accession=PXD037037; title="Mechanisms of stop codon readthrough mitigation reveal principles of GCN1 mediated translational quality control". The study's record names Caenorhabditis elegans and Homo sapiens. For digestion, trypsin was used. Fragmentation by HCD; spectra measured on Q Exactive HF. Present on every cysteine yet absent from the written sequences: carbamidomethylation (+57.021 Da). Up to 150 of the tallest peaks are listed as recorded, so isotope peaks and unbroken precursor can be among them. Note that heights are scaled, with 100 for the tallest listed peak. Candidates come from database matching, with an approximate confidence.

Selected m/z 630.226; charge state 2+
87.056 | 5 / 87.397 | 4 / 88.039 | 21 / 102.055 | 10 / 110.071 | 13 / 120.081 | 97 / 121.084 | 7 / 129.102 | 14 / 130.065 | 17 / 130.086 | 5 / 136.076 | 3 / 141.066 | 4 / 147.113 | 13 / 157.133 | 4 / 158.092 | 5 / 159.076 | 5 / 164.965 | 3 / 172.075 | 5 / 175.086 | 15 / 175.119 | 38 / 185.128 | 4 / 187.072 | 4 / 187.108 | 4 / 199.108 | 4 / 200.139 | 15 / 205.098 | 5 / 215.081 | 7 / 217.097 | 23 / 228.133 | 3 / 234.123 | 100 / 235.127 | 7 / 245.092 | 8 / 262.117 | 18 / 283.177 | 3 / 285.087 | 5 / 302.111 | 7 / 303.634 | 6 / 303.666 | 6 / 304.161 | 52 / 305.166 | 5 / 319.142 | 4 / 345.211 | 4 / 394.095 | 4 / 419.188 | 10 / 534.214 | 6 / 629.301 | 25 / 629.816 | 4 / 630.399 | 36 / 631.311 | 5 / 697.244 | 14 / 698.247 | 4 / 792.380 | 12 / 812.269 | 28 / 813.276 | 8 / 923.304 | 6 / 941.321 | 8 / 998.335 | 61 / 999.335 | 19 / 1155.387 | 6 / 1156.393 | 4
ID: NFGEDM(diox)DDER
How sure: 0.90
Alternative assignments: none
PTMs: dioxidation on M6
Order not fixed by the main ion series: N1-F2
Fragment matches:
| m/z | ion |
|---|---|
| 87.056 | a1 |
| 88.039 | imm. D |
| 102.055 | imm. E |
| 120.081 | imm. F |
| 121.084 | imm. F 13C |
| 158.092 | y1-NH3 |
| 159.076 | int GE-CO |
| 175.119 | y1 |
| 187.072 | int GE |
| 205.098 | int FG |
| 234.123 | a2 |
| 235.127 | a2 13C |
| 245.092 | b2-NH3 |
| 262.117 | b2 |
| 302.111 | b3-NH3 |
| 304.161 | y2 |
| 305.166 | y2 13C |
| 319.142 | b3 |
| 419.188 | y3 |
| 534.214 | y4 |
| 697.244 | y5 |
| 698.247 | y5 13C |
| 812.269 | y6 |
| 813.276 | y6 13C |
| 923.304 | y7-H2O |
| 941.321 | y7 |
| 998.335 | y8 |
| 999.335 | y8 13C |